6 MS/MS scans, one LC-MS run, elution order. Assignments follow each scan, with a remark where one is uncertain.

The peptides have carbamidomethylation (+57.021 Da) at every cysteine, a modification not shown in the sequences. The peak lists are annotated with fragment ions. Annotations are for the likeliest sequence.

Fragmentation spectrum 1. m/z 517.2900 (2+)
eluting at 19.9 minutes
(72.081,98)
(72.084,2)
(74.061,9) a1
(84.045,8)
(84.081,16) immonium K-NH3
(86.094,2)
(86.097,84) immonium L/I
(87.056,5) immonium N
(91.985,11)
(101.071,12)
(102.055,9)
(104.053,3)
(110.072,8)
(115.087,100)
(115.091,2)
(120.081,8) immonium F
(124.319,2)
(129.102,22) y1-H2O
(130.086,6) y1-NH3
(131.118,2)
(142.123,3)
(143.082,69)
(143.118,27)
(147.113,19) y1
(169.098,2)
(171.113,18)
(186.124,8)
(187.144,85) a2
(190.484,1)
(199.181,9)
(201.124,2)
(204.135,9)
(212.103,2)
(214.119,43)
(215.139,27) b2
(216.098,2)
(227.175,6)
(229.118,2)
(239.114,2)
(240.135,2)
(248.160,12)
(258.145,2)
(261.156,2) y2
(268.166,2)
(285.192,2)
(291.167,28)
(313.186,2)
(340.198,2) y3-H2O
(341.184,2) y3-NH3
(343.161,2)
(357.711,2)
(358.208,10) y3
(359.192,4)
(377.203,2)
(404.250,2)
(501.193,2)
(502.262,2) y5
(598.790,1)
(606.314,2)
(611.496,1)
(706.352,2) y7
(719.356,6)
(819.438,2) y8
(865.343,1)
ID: TIIGFGSPNK
Probability: 80%
Lower-ranked matches: none of these, 20%

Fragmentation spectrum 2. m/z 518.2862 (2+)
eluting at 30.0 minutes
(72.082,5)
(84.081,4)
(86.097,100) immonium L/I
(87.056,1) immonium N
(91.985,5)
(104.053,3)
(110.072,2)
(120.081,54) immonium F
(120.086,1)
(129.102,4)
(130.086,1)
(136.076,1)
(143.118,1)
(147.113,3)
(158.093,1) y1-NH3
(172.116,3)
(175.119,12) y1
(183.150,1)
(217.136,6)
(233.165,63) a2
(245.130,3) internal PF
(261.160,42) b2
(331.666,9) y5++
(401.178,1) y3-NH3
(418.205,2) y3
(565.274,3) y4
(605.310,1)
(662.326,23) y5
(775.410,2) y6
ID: LFIPFNER
Probability: 85%
Lower-ranked matches: none of these, 15%
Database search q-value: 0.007
Order not shown by the fragments: L1-F2, N6-E7

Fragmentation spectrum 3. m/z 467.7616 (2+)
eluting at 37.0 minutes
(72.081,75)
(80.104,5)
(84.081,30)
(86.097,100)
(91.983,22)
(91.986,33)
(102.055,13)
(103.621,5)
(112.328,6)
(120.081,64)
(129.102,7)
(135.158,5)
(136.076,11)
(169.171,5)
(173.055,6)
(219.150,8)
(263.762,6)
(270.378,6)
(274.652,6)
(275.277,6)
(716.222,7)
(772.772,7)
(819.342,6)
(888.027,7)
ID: none found

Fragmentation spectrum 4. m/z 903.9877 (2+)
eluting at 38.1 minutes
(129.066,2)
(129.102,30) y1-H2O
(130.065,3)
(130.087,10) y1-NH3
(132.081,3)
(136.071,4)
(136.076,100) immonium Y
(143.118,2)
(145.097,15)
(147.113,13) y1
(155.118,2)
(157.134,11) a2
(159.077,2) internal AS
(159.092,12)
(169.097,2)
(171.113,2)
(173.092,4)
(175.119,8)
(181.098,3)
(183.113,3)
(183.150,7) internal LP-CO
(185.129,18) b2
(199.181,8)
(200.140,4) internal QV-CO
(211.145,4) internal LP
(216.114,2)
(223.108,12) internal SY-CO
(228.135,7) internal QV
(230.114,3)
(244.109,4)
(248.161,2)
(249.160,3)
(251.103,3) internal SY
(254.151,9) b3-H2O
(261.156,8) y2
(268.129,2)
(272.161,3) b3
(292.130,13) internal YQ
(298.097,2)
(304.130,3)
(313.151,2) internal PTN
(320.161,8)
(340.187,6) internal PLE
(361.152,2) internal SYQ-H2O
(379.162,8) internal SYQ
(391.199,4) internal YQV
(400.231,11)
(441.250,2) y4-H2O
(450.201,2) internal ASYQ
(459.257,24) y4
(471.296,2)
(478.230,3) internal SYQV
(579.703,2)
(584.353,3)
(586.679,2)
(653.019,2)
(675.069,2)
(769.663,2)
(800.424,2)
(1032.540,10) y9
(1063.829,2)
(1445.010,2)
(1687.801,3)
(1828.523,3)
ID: IASYQVLPLESFPTNK
Probability: 80%
Lower-ranked matches: none of these, 20%

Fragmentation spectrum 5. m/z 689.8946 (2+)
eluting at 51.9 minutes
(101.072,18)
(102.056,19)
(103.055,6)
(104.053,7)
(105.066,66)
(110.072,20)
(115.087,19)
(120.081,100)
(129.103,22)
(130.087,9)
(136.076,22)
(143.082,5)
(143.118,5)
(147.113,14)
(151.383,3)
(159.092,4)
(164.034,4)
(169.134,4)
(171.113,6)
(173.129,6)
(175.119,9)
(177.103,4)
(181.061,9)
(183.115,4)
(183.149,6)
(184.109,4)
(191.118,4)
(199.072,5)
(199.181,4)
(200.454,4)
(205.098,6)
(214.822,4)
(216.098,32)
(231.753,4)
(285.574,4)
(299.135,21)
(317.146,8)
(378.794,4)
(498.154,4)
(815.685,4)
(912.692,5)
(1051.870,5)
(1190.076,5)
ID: unidentified

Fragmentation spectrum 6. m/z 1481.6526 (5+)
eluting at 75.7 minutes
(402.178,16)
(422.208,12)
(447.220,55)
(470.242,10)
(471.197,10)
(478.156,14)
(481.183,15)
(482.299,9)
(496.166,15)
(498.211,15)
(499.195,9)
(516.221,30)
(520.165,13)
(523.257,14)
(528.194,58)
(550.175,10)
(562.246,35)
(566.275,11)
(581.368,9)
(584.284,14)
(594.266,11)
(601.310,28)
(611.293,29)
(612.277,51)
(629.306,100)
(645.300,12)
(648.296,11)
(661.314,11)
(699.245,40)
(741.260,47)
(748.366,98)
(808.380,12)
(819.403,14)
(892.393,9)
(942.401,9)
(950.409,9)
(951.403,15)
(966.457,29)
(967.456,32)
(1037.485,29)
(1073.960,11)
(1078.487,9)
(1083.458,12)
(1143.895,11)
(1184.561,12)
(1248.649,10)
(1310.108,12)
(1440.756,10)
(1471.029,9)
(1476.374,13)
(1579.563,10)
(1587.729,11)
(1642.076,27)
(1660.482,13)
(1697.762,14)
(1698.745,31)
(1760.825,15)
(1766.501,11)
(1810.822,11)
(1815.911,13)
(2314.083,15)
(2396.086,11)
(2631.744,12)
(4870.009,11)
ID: unknown

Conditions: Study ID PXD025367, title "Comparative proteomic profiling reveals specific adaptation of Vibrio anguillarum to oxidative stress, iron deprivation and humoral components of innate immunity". The sample material stems from Vibrio anguillarum. The protease here was trypsin. Acquisition details: instrument Q Exactive, fragmentation HCD.